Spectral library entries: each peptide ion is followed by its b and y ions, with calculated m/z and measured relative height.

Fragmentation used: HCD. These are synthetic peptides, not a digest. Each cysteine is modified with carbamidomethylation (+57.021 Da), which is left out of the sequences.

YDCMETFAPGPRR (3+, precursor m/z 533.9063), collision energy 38
175.119	390	y1+
243.151	10	y4++
279.098	240	b2+
291.677	360	y5++
327.196	180	y6++
400.730	210	y7++
428.273	30	y3+
439.128	140	b3+
451.254	629	y8++
485.294	50	y4+
515.775	639	y9++
581.295	549	y10++
582.347	360	y5+
653.384	110	y6+
661.311	999	y11++
718.824	539	y12++
800.453	90	y7+
901.500	80	y8+
1030.543	50	y9+

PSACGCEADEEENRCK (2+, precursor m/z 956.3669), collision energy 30
185.092	134	b2+
256.129	268	b3+
307.143	110	y2+
416.160	329	b4+
577.287	378	y4+
706.330	256	y5+
748.791	207	y12++
762.255	256	b7+
828.806	548	y13++
833.292	110	b8+
835.373	268	y6+
864.325	840	y14++
907.841	999	y15++
964.415	743	y7+
1079.442	451	y8+
1150.479	536	y9+
1279.522	256	y10+
1496.574	390	y12+

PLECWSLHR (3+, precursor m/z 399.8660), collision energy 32
156.593	100	y2++
175.119	689	y1+
211.144	270	b2+
213.135	50	y3++
256.651	30	y4++
312.178	609	y2+
340.187	230	b3+
349.690	20	y5++
425.262	589	y3+
429.706	110	y6++
500.217	140	b4+
512.294	999	y4+
550.769	20	y8++
698.373	440	y5+
858.404	320	y6+
987.447	60	y7+